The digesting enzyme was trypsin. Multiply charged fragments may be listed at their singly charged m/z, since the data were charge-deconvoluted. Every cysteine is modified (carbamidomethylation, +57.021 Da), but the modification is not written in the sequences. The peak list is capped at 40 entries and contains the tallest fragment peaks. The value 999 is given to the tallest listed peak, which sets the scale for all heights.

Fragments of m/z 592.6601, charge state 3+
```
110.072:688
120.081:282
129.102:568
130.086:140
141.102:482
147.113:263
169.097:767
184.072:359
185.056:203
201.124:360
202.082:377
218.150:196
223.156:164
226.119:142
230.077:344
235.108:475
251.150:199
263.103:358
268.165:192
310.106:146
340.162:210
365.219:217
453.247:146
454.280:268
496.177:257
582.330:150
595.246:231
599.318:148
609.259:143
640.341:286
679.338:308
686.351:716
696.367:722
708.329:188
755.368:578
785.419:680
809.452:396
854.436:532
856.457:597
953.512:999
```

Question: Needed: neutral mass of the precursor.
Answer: 1774.958 Da. Working: subtract the proton mass 1.00728 from the m/z, then multiply by 3.

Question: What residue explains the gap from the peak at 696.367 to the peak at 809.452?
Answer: The observed gap, 113.085, agrees with the residue mass of leucine or isoleucine (L/I), 113.084.

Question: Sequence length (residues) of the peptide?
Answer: Peptide length = 16 residues.

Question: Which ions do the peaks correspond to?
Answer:
| m/z | ion |
|---|---|
| 147.113 | y1 |
| 454.280 | y4 |
| 640.341 | y6 |
| 755.368 | y7 |
| 854.436 | y8 |
| 582.330 | b5 |
| 696.367 | b6 |
| 809.452 | b7 |
| 129.102 | y1-H2O |
| 130.086 | y1-NH3 |
| 679.338 | b6-NH3 |
| 201.124 | a2 |
| 340.162 | int. PQN |
| 453.247 | int. PQNL |
| 110.072 | imm(H) |

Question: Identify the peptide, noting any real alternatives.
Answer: DLKPQNLLVDADGHIK (prob. 99%)